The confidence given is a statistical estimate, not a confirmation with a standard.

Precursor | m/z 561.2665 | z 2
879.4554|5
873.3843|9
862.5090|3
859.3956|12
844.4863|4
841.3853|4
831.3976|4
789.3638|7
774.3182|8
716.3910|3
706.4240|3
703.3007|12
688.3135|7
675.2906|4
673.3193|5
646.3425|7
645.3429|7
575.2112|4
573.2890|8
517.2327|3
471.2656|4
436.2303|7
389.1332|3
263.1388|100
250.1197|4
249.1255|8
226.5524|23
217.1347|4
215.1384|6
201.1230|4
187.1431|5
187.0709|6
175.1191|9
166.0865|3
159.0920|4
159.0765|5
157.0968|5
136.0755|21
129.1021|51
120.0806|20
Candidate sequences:
* GVKWSDGEPF: 0.99
Formula: C52H72N12O16 | Theoretical neutral mass: 1120.5189 Da | Mass error: -0.4 ppm | Bonds covered: 5 of 9 | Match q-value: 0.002 | Taxon: Fervidobacterium changbaicum | Neutral mass: 1120.518 Da | Residues the ladder does not order: G1-V2, K3-W4, S5-D6, G7-E8
Marked peaks: 166.0865: y1, 263.1388: y2, 157.0968: b2, 471.2656: b4, 673.3193: b6, 859.3956: b8, 841.3853: b8-H2O, 129.1021: a2, 831.3976: a8, 159.0765: int. GE-CO, 187.0709: int. GE, 120.0806: immonium F, 159.0920: immonium W

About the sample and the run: Species of origin: Fervidobacterium changbaicum. The proteins had been digested by trypsin. Instrument | Orbitrap Exploris 480.